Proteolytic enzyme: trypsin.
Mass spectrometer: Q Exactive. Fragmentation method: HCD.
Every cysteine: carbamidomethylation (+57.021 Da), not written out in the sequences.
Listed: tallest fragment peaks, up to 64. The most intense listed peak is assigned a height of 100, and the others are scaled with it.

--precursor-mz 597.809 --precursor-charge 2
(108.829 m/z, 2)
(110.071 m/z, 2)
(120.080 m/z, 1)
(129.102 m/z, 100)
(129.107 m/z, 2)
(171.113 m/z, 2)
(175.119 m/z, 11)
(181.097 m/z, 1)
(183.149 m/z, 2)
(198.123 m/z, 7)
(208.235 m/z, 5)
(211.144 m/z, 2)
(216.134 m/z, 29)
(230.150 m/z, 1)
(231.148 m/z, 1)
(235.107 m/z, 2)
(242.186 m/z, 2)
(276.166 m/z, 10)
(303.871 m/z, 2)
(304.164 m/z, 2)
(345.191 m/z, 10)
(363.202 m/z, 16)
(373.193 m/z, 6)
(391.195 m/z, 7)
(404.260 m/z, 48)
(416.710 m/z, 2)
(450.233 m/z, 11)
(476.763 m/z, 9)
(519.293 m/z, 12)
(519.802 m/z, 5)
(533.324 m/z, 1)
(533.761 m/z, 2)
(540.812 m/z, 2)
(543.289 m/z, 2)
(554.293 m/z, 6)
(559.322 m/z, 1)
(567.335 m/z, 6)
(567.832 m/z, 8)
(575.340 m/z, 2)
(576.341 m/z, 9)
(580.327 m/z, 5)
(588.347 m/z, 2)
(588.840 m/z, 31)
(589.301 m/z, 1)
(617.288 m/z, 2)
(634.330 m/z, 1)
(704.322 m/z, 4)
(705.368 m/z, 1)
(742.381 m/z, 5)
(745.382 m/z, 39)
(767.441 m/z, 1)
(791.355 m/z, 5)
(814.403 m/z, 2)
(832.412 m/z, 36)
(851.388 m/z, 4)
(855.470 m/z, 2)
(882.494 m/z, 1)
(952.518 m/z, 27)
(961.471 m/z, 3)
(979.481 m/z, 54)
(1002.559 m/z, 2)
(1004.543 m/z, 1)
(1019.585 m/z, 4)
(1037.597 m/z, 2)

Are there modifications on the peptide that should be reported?
Modified: yes (deamidation on N7).

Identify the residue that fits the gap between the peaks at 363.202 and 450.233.
The gap equals 87.031 and corresponds to serine (S), which has a residue mass of 87.032.

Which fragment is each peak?
404.260 → y3 +TRK
745.382 → y6 +PEN[Deamidated]
373.193 → y6++
832.412 → y7 +S
416.710 → y7++
979.481 → y8 +F
554.293 → y9++ +K
216.134 → b2 +SK
363.202 → b3 +F
450.233 → b4 +S
791.355 → b7 +PEN[Deamidated]
129.102 → y1-H2O
814.403 → y7-H2O
961.471 → y8-H2O
198.123 → b2-H2O
345.191 → b3-H2O
235.107 → internal-FS
120.080 → immonium F

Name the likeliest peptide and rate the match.
SKFSPEN[Deamidated]TRK
Assignment confidence: firm, 99%

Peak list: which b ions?
b2, b3, b4 and b7.

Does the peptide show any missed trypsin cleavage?
2, after K2 and R9.

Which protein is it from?
Antithrombin-III (SERPINC1, P01008), residues 259 to 268; the same sequence is also encoded elsewhere (other genes: 1).